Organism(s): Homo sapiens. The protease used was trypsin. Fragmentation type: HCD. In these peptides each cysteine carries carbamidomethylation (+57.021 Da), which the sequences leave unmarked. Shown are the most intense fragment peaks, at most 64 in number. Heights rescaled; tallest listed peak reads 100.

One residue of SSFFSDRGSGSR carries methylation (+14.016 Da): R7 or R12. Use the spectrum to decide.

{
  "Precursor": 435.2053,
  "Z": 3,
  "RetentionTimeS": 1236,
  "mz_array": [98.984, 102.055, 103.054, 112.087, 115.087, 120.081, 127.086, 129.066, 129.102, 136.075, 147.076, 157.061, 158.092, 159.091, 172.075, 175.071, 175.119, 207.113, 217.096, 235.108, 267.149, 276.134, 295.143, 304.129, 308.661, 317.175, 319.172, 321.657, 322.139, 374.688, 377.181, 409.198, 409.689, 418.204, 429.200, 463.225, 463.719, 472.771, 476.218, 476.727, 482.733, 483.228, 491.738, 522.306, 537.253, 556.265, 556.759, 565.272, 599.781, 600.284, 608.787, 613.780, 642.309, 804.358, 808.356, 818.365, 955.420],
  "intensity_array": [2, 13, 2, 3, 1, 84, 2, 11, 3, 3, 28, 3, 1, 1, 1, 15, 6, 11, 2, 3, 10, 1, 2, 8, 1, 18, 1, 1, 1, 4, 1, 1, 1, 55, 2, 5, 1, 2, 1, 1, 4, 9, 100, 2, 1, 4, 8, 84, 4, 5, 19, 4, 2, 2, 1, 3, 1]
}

Modification at R7 explains y1 at 175.119, y3 at 319.172 and y5 at 463.225; modification at R12 does not. Result: site R7, SSFFSDR(+14.02)GSGSR.

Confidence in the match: very strong
Ions assigned: 112.087 imm(R-NH3) | 120.081 imm(F) | 147.076 a2 | 157.061 b2-H2O | 158.092 y1-NH3 | 175.071 b2 | 175.119 y1 | 207.113 internal SF-CO | 217.096 internal SF-H2O | 235.108 internal SF | 267.149 internal FF-CO | 295.143 internal FF | 304.129 b3-H2O | 308.661 y6-NH3++ | 317.175 y6++ | 319.172 y3 | 322.139 b3 | 374.688 y7++ | 377.181 y10+++ | 409.198 y8-H2O++ | 409.689 y8-NH3++ | 418.204 y8++ | 429.200 prec-H2O+++ | 463.225 y5 | 482.733 y9-H2O++ | 483.228 y9-NH3++ | 491.738 y9++ | 556.265 y10-H2O++ | 556.759 y10-NH3++ | 565.272 y10++ | 599.781 y11-H2O++ | 600.284 y11-H2O++ 13C | 608.787 y11++